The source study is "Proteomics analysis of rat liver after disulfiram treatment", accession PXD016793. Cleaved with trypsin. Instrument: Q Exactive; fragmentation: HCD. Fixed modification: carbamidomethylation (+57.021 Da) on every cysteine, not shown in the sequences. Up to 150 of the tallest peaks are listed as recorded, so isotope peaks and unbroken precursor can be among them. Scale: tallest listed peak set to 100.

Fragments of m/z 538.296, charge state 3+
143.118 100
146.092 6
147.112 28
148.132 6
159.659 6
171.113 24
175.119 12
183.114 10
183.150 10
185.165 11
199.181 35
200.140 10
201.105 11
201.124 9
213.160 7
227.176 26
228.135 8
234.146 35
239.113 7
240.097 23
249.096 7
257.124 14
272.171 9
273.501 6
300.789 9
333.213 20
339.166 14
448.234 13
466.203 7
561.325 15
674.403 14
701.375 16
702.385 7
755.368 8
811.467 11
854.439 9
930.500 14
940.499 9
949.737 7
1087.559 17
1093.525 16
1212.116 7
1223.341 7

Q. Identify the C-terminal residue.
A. Residue: lysine (K).

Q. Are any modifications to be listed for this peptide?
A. No.

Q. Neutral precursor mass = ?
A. The expression (m/z − 1.00728) × 3 evaluates to 1611.866 Da.

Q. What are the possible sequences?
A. AVQQVFEHILDVSK
How sure: 99%

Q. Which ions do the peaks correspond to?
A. y1 = 147.11; y2 = 234.15; y3 = 333.21; y4 = 448.23; y5 = 561.33; y6 = 674.40; y7 = 811.47; y8 = 940.50; y9 = 1087.56; b2 = 171.11; a2 = 143.12; internal-IL-CO = 199.18; internal-VQ-CO = 200.14; internal-IL = 227.18; internal-VQ = 228.14; internal-QQ = 257.12

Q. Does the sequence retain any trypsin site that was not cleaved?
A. None.

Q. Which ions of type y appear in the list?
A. y1, y2, y3, y4, y5, y6, y7, y8 and y9.

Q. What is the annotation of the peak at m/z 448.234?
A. The annotation at m/z 448.234 is y4, which stands for the last 4 residues (DVSK), charge 1+.